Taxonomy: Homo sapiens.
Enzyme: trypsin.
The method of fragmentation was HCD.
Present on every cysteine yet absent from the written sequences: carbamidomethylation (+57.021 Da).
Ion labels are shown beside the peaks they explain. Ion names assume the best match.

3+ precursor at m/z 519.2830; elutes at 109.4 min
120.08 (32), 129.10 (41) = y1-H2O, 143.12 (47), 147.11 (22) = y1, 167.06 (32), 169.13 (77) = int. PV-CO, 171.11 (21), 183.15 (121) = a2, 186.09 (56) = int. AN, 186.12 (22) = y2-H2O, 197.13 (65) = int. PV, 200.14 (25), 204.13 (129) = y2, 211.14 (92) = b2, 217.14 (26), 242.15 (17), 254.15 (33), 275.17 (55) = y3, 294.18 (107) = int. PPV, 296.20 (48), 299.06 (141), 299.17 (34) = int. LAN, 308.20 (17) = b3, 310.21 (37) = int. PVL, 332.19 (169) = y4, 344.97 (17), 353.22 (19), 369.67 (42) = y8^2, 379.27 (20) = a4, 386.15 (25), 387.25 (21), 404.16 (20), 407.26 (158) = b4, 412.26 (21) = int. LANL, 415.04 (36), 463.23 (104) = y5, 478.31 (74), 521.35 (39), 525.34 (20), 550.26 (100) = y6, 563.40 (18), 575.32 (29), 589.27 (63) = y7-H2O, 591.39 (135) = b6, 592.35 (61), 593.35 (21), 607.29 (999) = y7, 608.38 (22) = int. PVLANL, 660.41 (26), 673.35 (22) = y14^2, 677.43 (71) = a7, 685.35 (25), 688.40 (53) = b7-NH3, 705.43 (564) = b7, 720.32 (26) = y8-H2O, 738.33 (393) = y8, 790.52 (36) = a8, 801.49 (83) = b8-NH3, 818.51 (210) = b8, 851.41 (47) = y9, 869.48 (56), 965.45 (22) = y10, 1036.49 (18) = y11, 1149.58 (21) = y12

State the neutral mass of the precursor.
(m/z − 1.00728) × 3 = 1554.827 Da.

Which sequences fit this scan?
LPPVLANLMGSMGAGK [99%]

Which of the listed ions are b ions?
b2, b3, b4, b6, b7 and b8.